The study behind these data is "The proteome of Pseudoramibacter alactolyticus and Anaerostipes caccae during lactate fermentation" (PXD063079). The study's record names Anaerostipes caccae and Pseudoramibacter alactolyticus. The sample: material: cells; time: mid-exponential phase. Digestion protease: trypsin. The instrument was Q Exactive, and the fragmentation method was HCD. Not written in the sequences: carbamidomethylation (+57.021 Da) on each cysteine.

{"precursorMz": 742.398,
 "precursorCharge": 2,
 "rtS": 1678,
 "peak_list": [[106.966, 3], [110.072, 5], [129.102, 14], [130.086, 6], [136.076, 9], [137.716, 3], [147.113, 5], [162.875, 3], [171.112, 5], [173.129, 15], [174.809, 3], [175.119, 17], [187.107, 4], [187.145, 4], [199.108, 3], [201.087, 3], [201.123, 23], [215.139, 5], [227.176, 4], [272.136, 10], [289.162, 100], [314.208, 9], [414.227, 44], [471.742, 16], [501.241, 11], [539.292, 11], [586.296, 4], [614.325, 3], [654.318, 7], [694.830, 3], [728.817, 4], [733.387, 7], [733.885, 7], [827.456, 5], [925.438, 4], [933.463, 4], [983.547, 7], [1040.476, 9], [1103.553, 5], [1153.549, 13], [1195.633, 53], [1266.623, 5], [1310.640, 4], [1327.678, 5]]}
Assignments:
175.12: y(1) +R
289.16: y(2) +N
501.24: y(4) +PD
414.23: y(7)²⁺ +GIR
471.74: y(8)²⁺ +D
201.12: b(2) +SL
314.21: b(3) +I
827.46: b(8)
983.55: b(9) +R
1195.63: b(11) +PD
272.14: y(2)-NH3
1040.48: y(9)-NH3
1153.55: y(10)-NH3
173.13: a(2)
733.39: p-H2O²⁺
733.89: p-NH3²⁺
171.11: int(GI)
227.18: int(LI)
Proposed sequence: SLILDDGIRPDNR
Posterior probability: 0.99
Not ruled out: none found
PTMs: none
Cleavages seen: 8 of 12